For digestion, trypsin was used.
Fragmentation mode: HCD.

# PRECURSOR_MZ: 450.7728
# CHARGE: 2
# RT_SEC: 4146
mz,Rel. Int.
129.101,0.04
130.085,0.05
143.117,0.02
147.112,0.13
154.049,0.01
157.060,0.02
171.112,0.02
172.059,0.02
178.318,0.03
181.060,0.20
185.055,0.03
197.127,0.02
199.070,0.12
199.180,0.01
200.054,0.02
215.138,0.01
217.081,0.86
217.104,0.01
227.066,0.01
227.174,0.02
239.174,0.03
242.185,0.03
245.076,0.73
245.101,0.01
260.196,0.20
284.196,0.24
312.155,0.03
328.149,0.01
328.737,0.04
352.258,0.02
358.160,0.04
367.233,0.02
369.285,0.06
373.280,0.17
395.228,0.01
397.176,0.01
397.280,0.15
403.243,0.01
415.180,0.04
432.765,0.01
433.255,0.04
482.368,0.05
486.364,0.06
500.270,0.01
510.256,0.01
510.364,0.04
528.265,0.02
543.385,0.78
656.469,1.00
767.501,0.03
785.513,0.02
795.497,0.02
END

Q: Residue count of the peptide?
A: Its length is 8 residues.

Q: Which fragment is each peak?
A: y_1-H2O+ = 129.101, y_1-NH3+ = 130.085, internal-LG-CO = 143.117, y_1+ = 147.112, internal-LG = 171.112, internal-IL-CO = 199.180, a_2+ = 217.081, b_2-H2O+ = 227.066, internal-IL = 227.174, y_2-H2O+ = 242.185, b_2+ = 245.076, y_2+ = 260.196, internal-LGI = 284.196, y_6++ = 328.737, b_3+ = 358.160, y_3+ = 373.280, b_4-H2O+ = 397.176, internal-LGIL = 397.280, b_4+ = 415.180, y_4+ = 486.364, a_5+ = 500.270, b_5-H2O+ = 510.256, b_5+ = 528.265, y_5+ = 543.385, y_6+ = 656.469, y_7-H2O+ = 767.501, y_7+ = 785.513

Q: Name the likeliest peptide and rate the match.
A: DELGILLK
Confidence: 99%
Also possible: -

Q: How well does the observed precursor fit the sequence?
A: The error is -1.9 ppm relative to the theoretical m/z of 450.7737.